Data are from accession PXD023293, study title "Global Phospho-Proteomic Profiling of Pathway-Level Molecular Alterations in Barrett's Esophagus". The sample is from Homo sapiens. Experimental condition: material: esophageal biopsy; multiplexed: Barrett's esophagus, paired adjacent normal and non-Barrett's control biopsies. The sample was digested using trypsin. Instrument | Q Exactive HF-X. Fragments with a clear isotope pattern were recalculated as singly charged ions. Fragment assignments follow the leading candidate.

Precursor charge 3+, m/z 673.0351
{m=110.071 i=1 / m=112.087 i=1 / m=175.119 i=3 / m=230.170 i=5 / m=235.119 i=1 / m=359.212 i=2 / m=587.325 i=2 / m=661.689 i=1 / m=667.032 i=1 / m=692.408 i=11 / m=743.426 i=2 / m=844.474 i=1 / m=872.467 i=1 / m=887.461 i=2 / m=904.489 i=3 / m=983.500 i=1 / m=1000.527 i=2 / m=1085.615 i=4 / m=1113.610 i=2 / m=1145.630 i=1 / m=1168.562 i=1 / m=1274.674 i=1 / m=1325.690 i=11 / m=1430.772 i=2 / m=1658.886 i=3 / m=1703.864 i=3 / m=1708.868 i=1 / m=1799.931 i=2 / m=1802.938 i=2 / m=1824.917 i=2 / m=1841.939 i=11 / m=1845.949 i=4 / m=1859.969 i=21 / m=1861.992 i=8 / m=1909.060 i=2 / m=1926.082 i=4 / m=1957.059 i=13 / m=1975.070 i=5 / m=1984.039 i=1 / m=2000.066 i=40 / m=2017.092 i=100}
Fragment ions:
m/z 175.119: y1 +R
m/z 692.408: y3 +K(tmt)C(cam)
m/z 904.489: y5 +PD
m/z 1145.630: y7 +QL
m/z 1274.674: y8 +E
m/z 1430.772: y9 +R
m/z 1658.886: y11 +VE
m/z 359.212: b1 +(tmt)-E
m/z 587.325: b3 +VE
m/z 743.426: b4 +R
m/z 872.467: b5 +E
m/z 1000.527: b6 +Q
m/z 1113.610: b7 +L
m/z 1325.690: b9 +PD
m/z 887.461: y5-NH3
m/z 983.500: b6-NH3
m/z 844.474: a5
m/z 1085.615: a7
m/z 667.032: precursor-H2O^3
m/z 2017.092: precursor
m/z 112.087: immonium R-NH3
m/z 230.170: cleaved tag
Ranked matches:
1) (tmt)-EVEREQLPDK(tmt)C(cam)R - 99%
Mods: a TMT 6/10/11-plex tag on the N-terminus, a TMT 6/10/11-plex tag on K10 and carbamidomethylation on C11
Formula: C79[13C]8H147N23[15N]2O27S
Calculated monoisotopic mass: 2016.0828 Da
Share of listed intensity explained: 57%
Backbone bonds with an ion: 8 of 11
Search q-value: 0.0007
Protein's organism: Homo sapiens